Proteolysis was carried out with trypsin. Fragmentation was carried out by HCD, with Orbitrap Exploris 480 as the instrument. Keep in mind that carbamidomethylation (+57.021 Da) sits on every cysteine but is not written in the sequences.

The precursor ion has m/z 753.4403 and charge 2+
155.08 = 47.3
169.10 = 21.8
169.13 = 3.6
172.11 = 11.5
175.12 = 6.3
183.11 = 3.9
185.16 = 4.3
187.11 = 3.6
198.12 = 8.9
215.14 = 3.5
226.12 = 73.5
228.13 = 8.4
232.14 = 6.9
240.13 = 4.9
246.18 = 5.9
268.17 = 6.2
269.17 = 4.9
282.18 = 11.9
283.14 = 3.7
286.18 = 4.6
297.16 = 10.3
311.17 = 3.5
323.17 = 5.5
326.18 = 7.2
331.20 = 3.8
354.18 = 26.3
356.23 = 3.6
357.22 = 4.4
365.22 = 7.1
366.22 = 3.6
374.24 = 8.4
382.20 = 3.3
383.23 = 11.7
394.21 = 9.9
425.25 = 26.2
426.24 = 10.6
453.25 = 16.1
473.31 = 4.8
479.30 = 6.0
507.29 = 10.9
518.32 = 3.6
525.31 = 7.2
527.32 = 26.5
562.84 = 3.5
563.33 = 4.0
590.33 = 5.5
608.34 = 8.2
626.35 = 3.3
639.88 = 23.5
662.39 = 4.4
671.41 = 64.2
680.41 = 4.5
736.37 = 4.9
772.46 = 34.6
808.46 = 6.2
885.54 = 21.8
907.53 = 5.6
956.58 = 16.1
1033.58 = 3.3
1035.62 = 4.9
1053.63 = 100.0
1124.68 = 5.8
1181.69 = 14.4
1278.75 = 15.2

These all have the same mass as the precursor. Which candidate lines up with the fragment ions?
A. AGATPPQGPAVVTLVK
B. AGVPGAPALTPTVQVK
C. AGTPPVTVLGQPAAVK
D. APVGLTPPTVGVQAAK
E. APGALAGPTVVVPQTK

Option B, AGVPGAPALTPTVQVK. Match counts for b and y ions: 1 for A, 17 for B, 1 for C, 3 for D and 4 for E.

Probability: 99%
Matched peaks: PG internal at 155.08 | AP internal at 169.10 | LT internal at 215.14 | PGA internal at 226.12 | b3 at 228.13 | APA internal at 240.13 | y2 at 246.18 | ALT-18 internal at 268.17 | PAL internal at 282.18 | ALT internal at 286.18 | GAPA internal at 297.16 | GVPG internal at 311.17 | PGAP internal at 323.17 | y3-18 at 356.23 | y3-17 at 357.22 | y3 at 374.24 | PALT internal at 383.23 | PGAPA internal at 394.21 | a6 at 425.25 | PTVQ internal at 426.24 | b6 at 453.25 | y4 at 473.31 | PGAPAL internal at 507.29 | y10-18^2+ at 518.32 | PTVQV internal at 525.31 | y10^2+ at 527.32 | y11^2+ at 562.84 | y13^2+ at 639.88 | y6 at 671.41 | y14-18^2+ at 680.41 | y7 at 772.46 | y8 at 885.54 | y9 at 956.58 | b12 at 1033.58 | y10-18 at 1035.62 | y10 at 1053.63 | y11 at 1124.68 | y12 at 1181.69 | y13 at 1278.75